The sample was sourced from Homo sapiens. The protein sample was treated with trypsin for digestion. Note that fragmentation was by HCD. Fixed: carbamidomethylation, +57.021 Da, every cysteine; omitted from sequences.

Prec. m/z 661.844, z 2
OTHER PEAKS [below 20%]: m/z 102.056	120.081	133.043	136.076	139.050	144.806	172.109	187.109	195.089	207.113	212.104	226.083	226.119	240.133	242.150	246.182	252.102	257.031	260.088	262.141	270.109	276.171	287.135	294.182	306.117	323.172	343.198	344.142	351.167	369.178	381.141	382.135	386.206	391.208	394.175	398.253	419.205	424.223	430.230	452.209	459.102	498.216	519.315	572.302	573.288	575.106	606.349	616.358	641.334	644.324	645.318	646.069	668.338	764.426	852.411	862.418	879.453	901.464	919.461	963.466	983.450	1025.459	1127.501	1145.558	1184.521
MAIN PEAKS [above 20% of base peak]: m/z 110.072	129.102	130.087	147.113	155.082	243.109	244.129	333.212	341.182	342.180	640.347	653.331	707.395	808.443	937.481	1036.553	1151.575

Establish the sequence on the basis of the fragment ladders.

Precursor m/z 661.844, charge 2+, neutral mass 1321.673 Da.

For the y series, read from the C-terminus and start from water plus a proton (19.018):
y1 147.113: +128.095 = K
y2 246.182: +99.069 = V
y3 333.212: +87.030 = S
y5 519.315: +186.103 = a gap (could be S + V, in either order)
y6 606.349: +87.034 = S
y7 707.395: +101.046 = T
y8 808.443: +101.048 = T
y9 937.481: +129.038 = E
y10 1036.553: +99.072 = V
y11 1151.575: +115.022 = D
Interval from the last y ion to the full peptide (MH+): 171.11 = K with the terminal +43.01

b-ion series, N-terminus onward, starting at 1.007 (a proton):
b1 172.109: +171.102 = K with the terminal +43.01
b2 287.135: +115.026 = D
b3 386.206: +99.071 = V

What the steps support is [Carbamyl]-KDVETTS[gap 186.103]SVK; they leave the rest open.

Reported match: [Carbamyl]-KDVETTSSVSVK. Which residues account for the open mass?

The gap of 186.103 is SV, calculated 186.100.
Calculated mass 1321.673 Da; observed 1321.673 Da.

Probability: 0.99
Peak assignments:
y1 147.113
y2 246.182
y3 333.212
y5 519.315
y6 606.349
y7 707.395
y8 808.443
y9 937.481
y10 1036.553
y11 1151.575
b1 172.109
b2 287.135
b3 386.206
y1-H2O 129.102
y1-NH3 130.087
b2-NH3 270.109
b3-NH3 369.178
b4-NH3 498.216
b7-NH3++ 394.175
precursor-NH3++ 653.331
int SV 187.109
Imm-E 102.056